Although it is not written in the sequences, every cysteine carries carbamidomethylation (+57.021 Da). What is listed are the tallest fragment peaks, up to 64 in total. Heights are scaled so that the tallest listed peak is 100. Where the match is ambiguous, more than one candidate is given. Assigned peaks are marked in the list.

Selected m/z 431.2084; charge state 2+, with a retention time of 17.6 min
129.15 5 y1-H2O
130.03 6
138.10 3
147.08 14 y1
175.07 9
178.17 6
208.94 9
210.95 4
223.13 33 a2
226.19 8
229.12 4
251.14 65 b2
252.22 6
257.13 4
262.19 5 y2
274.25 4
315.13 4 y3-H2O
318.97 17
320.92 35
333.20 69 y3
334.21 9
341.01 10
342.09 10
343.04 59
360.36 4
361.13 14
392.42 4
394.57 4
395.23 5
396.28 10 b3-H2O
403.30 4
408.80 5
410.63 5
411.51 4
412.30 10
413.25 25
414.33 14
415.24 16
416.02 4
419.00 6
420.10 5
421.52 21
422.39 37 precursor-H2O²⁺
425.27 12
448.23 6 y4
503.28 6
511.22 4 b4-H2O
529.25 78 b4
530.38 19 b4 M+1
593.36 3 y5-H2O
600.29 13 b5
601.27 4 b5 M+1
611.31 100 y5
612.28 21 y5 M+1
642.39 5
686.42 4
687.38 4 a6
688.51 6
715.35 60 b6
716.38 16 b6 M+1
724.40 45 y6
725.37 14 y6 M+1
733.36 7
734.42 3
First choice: HLYDADK [very strong, 99%]
Calculated mass: 860.4028 Da | Error: -0.7 ppm | Backbone bonds with an ion: 6 of 6 | Order not fixed by the main ion series: none

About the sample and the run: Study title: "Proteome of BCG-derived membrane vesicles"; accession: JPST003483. The analysed material came from Mycobacterium tuberculosis variant bovis BCG. Experimental condition: strain: BCG; material: membrane vesicles; extract: SDS-PAGE in-gel tryptic digest. Proteolytic enzyme: trypsin. These spectra were measured on LTQ Orbitrap Velos Pro. Expect fragment mass errors of up to 0.5 m/z.